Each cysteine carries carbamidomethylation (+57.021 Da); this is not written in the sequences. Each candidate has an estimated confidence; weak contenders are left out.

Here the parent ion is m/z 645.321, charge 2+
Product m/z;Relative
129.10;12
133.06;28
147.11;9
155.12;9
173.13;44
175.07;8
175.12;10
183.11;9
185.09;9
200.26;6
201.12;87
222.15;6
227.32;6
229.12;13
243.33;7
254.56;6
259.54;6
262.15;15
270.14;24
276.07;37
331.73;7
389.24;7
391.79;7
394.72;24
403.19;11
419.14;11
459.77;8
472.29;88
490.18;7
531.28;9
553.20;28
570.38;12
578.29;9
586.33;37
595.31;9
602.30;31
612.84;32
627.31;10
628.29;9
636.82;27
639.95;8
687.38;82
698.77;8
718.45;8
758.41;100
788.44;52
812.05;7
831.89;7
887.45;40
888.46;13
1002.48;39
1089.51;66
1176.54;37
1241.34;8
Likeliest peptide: LSSDEATNPISR
Probability correct: 0.99
Modifications: none | Chemical formula: C52H88N16O22 | Monoisotopic mass: 1288.6259 Da | Cleavages seen: 10 of 11 | Precursor neutral mass: 1288.627 Da | Order not shown by the fragments: P9-I10
Peak annotations: {"y1": 175.12, "y2": 262.15, "y4": 472.29, "y5": 586.33, "y6": 687.38, "y7": 758.41, "y8": 887.45, "y9": 1002.48, "y10": 1089.51, "y11": 1176.54, "b2": 201.12, "b4": 403.19, "b2-18": 183.11, "b3-18": 270.14, "a2": 173.13, "internal-SS": 175.07, "internal-SSDE": 419.14}

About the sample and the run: In terms of species, the sample is from Homo sapiens. Sample details: strain: U2OS; extract: His10-SUMO-2 conjugate purification (denaturing). Fragmentation method: HCD.